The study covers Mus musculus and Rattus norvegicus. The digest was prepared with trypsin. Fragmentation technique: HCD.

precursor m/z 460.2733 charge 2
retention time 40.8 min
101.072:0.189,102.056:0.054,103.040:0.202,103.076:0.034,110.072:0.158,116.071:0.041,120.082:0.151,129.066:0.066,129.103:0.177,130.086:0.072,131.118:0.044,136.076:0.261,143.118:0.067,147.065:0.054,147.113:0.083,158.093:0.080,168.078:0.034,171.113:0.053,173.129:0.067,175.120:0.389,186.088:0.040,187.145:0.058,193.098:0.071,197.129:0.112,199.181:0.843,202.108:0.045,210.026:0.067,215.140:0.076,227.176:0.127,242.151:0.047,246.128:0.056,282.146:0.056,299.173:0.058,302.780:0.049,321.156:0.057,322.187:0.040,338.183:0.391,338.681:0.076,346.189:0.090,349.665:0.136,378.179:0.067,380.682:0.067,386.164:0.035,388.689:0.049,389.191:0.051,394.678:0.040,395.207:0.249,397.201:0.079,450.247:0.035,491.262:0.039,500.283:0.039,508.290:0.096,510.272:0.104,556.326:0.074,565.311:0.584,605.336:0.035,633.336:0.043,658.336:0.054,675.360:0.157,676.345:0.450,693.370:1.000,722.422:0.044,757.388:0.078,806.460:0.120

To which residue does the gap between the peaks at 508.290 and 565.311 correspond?
The spacing of 57.021 matches glycine (G), whose residue mass is 57.021.

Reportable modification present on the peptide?
None to report.

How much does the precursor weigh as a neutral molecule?
Neutral mass: 918.532 Da; formula: (m/z − 1.00728) × 2.

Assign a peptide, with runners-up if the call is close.
LIQGLGYR
Match probability: 99%
Alternatives: none

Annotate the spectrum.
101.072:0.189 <immonium Q>,102.056:0.054 <?>,103.040:0.202 <?>,103.076:0.034 <?>,110.072:0.158 <?>,116.071:0.041 <?>,120.082:0.151 <?>,129.066:0.066 <?>,129.103:0.177 <?>,130.086:0.072 <?>,131.118:0.044 <?>,136.076:0.261 <immonium Y>,143.118:0.067 <int GL-CO>,147.065:0.054 <?>,147.113:0.083 <?>,158.093:0.080 <y1-NH3>,168.078:0.034 <?>,171.113:0.053 <int GL>,173.129:0.067 <?>,175.120:0.389 <y1>,186.088:0.040 <int QG>,187.145:0.058 <?>,193.098:0.071 <?>,197.129:0.112 <?>,199.181:0.843 <a2>,202.108:0.045 <?>,210.026:0.067 <?>,215.140:0.076 <?>,227.176:0.127 <b2>,242.151:0.047 <int IQ>,246.128:0.056 <?>,282.146:0.056 <?>,299.173:0.058 <int IQG>,302.780:0.049 <?>,321.156:0.057 <y2-NH3>,322.187:0.040 <?>,338.183:0.391 <y2>,338.681:0.076 <?>,346.189:0.090 <?>,349.665:0.136 <?>,378.179:0.067 <y3-NH3>,380.682:0.067 <?>,386.164:0.035 <?>,388.689:0.049 <?>,389.191:0.051 <?>,394.678:0.040 <?>,395.207:0.249 <y3>,397.201:0.079 <?>,450.247:0.035 <?>,491.262:0.039 <y4-NH3>,500.283:0.039 <?>,508.290:0.096 <y4>,510.272:0.104 <?>,556.326:0.074 <?>,565.311:0.584 <y5>,605.336:0.035 <?>,633.336:0.043 <?>,658.336:0.054 <?>,675.360:0.157 <?>,676.345:0.450 <y6-NH3>,693.370:1.000 <y6>,722.422:0.044 <?>,757.388:0.078 <?>,806.460:0.120 <y7>